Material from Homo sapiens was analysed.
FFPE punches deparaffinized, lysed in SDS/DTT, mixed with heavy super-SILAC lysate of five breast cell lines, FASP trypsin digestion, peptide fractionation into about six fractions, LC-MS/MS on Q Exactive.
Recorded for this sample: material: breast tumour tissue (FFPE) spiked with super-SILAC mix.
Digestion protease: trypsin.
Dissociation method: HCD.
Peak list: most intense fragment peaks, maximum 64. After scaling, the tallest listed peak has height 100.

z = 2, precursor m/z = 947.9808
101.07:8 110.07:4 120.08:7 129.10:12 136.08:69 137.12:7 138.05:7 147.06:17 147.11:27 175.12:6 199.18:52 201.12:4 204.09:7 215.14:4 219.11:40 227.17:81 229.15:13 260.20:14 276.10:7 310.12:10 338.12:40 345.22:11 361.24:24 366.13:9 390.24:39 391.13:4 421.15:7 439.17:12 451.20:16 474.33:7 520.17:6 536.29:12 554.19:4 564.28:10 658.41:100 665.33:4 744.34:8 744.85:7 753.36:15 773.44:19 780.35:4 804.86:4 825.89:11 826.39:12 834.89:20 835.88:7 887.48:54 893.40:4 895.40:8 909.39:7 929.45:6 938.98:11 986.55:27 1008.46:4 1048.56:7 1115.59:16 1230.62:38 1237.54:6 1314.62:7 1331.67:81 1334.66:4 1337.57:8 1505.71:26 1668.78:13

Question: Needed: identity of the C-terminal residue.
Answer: Lysine, symbol K.

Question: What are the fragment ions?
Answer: y1 +K 147.11; y2 +I 260.20; y3 +T 361.24; y4 +L 474.33; y6 +PS 658.41; y7 +D 773.44; y8 +N 887.48; y9 +V 986.55; y10 +E 1115.59; y11 +D 1230.62; y12 +T 1331.67; b4 564.28; b5 +T 665.33; b6 +D 780.35; b7 +E 909.39; b8 +V 1008.46; b10 +ND 1237.54; a1 129.10; prec-H2O^2 938.98; SL internal 201.12; LT internal 215.14; imm Y 136.08

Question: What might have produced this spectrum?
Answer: (+43.01)-ILYMTDEVNDPSLTIK
Confidence in the match: very strong

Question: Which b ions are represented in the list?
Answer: b4, b5, b6, b7, b8 and b10.

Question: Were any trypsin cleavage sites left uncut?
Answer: Zero missed sites.